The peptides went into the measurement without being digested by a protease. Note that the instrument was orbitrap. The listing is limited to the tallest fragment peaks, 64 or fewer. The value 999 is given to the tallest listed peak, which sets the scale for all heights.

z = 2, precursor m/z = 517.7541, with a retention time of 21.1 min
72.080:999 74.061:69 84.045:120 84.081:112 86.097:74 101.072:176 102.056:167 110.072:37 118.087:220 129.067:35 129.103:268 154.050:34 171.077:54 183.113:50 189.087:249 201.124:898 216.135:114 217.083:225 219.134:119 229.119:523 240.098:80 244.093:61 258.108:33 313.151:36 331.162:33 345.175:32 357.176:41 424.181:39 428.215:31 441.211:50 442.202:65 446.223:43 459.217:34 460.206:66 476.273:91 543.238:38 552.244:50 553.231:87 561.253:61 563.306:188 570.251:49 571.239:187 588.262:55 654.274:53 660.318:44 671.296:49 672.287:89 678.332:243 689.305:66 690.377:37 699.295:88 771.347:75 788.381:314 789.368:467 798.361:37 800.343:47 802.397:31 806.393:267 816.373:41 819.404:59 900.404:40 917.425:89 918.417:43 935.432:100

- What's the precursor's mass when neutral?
  Using (m/z − 1.00728) × 2, the mass is 1033.494 Da.

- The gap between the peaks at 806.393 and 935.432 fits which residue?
  Here the gap is 129.039, a match for glutamate (E) with its residue mass of 129.043.

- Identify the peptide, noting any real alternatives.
  VEQDSKETV
How sure: 99%

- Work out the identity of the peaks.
  immonium V = 72.08; immonium T = 74.06; immonium E-H2O = 84.05; immonium K-NH3 = 84.08; immonium Q = 101.07; immonium E = 102.06; y1 = 118.09; a2 = 201.12; int. SK = 216.14; y2 = 219.13; b2 = 229.12; int. EQ-H2O = 240.10; int. QD = 244.09; int. EQ = 258.11; int. DSK-H2O = 313.15; int. DSK = 331.16; int. SKE = 345.18; b3 = 357.18; int. SKET = 446.22; b8²⁺ = 459.22; int. DSKE = 460.21; y4 = 476.27; y5 = 563.31; y6-H2O = 660.32; y6 = 678.33; y7-H2O = 788.38; y7-NH3 = 789.37; b7-H2O = 798.36; y7 = 806.39; b7 = 816.37; b8-NH3 = 900.40; b8 = 917.43; y8-NH3 = 918.42; y8 = 935.43

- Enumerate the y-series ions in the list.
  y1, y2, y4, y5, y6, y7 and y8.